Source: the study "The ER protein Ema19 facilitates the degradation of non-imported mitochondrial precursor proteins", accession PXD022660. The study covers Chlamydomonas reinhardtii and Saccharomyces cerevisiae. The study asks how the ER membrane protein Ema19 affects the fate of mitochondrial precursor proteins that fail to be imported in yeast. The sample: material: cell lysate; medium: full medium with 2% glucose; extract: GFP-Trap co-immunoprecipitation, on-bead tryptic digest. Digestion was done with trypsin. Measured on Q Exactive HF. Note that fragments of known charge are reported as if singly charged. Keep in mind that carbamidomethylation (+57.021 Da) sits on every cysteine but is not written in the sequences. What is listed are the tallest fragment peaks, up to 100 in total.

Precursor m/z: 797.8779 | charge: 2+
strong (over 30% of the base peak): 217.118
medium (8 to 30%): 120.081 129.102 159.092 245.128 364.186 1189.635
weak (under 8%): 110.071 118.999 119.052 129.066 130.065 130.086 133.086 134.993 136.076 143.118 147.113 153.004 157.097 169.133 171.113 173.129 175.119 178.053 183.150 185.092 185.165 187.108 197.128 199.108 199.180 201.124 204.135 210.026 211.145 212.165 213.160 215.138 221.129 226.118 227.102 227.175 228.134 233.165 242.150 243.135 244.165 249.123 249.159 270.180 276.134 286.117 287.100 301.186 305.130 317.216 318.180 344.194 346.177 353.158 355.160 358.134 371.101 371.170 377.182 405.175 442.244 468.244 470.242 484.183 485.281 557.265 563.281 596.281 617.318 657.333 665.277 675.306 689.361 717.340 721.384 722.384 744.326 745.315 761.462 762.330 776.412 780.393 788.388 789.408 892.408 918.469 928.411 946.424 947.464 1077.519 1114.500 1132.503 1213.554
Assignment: LGFAGNDSPSWVFPT, 0.99
Elemental formula: C75H103N17O22
Error: -3.2 ppm
Matched intensity: 53%
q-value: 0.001
Protein: Actin-related protein 3 (ARP3, P47117)
Protein's organism: Saccharomyces cerevisiae
Peptide ends: one end was not made by the enzyme
Stretches of unproven order: L1-G2, A4-D7, S8-S10, P14-T15
Labelled peaks:
ion	m/z
y2	217.12
y3	364.19
b2	171.11
b3	318.18
b7	675.31
b10	946.42
b11	1132.50
y2-H2O	199.11
y3-H2O	346.18
b8-H2O	744.33
b8-NH3	745.32
b10-H2O	928.41
b11-H2O	1114.50
b12-H2O	1213.55
a2	143.12
AG internal	129.07
SP-CO internal	157.10
SP internal	185.09
FP internal	245.13
GFA internal	276.13
GND internal	287.10
VFP internal	344.19
PSW-H2O internal	353.16
AGND internal	358.13
PSW internal	371.17
PSWV internal	470.24
imm. F	120.08
imm. W	159.09